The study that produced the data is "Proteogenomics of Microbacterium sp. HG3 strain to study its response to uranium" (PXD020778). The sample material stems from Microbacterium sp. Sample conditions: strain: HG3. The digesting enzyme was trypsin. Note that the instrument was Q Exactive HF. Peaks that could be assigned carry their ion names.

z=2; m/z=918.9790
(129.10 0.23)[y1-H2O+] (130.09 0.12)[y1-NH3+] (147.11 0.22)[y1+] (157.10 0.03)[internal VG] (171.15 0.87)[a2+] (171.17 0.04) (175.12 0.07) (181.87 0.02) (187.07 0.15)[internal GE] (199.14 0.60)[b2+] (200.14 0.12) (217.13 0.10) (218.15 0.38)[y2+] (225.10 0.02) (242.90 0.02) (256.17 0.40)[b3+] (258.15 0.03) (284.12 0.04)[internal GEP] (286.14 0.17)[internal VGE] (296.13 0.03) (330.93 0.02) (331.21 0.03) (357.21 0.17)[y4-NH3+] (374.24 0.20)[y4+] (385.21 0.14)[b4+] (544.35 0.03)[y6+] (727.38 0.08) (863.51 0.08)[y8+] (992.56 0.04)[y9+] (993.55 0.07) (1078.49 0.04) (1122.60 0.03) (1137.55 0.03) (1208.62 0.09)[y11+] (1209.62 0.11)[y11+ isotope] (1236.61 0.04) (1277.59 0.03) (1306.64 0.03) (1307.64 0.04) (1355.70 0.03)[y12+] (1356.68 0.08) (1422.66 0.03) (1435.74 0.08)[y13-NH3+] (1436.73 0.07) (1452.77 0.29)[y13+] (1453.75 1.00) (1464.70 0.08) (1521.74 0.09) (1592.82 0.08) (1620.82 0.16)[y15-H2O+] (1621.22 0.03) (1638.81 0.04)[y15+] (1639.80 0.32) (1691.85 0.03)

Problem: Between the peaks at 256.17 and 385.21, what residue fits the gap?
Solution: Gap: 129.04 | Match: glutamate (E) | Residue mass: 129.04

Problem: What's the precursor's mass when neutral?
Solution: The calculation (m/z − 1.00728) × 2 returns 1835.943 Da.

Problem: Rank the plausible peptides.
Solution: VVGEPFSEERYGIGVAK - secure, 99%